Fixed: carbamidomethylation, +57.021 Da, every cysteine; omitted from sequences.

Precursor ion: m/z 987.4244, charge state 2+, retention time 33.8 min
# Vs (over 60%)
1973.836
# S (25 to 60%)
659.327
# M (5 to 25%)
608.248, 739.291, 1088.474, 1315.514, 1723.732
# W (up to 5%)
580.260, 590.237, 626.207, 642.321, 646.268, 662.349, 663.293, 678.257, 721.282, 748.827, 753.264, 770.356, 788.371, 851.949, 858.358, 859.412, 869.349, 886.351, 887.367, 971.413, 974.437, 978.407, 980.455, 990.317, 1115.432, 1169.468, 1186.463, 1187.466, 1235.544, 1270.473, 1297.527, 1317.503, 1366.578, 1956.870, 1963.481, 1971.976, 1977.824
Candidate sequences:
- SYLDEMFNDAEPGSAEAK (90%)
Molecular formula: C84H124N20O33S
Calculated monoisotopic mass: 1972.8360 Da
Matched intensity: 87%
Taxon: Periconia digitata
Observed mass: 1972.834 Da
Stretches of unproven order: S1-Y2, L3-E5, P12-K18
Fragment ions: 580.260 = a5, 590.237 = b5-H2O, 608.248 = b5, 659.327 = y7, 721.282 = b6-H2O, 739.291 = b6, 770.356 = y8-H2O, 788.371 = y8, 858.358 = a7, 859.412 = y9, 886.351 = b7, 974.437 = y10, 978.407 = p-H2O++, 1088.474 = y11, 1115.432 = b9, 1186.463 = b10, 1187.466 = b10 iso1, 1235.544 = y12, 1315.514 = b11, 1366.578 = y13, 1723.732 = y16, 1973.836 = p

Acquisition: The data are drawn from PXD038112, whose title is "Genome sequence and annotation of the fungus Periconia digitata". The material is from Periconia digitata. The sample: strain: Y3 (CNCM I-4278); material: mycelium. Proteolysis was carried out with trypsin. These spectra were measured on timsTOF Pro.